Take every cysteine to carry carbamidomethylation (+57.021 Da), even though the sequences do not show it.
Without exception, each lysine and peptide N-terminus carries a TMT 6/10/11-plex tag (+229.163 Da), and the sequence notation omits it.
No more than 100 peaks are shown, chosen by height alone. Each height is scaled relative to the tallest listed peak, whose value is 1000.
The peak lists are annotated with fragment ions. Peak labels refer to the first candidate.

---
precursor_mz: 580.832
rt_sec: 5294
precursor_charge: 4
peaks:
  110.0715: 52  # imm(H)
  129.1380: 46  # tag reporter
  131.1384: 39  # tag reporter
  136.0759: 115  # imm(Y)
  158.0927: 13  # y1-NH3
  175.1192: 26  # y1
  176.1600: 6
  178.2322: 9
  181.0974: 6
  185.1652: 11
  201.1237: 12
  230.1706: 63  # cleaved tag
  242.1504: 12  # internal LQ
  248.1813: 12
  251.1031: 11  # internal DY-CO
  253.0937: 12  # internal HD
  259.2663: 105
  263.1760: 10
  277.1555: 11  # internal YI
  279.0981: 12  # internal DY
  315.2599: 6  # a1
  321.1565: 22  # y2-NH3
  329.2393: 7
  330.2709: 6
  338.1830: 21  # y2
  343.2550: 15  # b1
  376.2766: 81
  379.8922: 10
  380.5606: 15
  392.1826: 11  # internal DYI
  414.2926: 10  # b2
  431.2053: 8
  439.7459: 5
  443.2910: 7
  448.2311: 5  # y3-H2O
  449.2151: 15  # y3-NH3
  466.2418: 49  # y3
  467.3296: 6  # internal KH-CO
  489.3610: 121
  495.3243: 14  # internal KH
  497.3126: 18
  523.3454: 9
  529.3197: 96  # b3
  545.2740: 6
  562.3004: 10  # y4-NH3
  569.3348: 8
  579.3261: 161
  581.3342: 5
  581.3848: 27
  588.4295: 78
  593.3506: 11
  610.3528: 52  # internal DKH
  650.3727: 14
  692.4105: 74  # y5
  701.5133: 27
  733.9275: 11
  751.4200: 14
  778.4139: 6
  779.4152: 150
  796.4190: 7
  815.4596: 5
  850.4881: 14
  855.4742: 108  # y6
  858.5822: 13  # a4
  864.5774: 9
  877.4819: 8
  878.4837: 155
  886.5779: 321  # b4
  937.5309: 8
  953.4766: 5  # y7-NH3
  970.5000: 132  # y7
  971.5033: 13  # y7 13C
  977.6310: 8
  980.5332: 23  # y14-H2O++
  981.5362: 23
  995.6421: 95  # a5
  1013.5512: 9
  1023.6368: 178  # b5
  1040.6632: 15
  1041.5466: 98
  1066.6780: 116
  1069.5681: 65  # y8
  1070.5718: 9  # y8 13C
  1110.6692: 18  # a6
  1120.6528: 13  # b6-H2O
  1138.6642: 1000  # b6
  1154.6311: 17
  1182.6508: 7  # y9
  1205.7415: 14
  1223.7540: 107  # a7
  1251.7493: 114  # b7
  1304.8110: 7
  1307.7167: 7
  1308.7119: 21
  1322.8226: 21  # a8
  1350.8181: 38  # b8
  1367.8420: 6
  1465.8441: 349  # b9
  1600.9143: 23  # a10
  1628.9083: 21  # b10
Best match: LADKHDIVDYILQYR (99%)
PTMs: only the fixed ones
Formula: C101[13C]8H172N24[15N]2O29
Calculated mass: 2319.2993 Da
Matched intensity: 70%
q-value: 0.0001
Protein's organism: Bacillus subtilis
Measured neutral mass: 2319.299 Da
Stretches of unproven order: none

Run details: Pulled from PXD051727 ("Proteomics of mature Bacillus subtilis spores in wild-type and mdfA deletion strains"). The sample derives from Bacillus subtilis PY79. Recorded for this sample: strain: PY79; material: mature spores; extract: high pH reversed-phase peptide fraction; fraction: 6. For digestion, trypsin was used. The instrument was Orbitrap Fusion.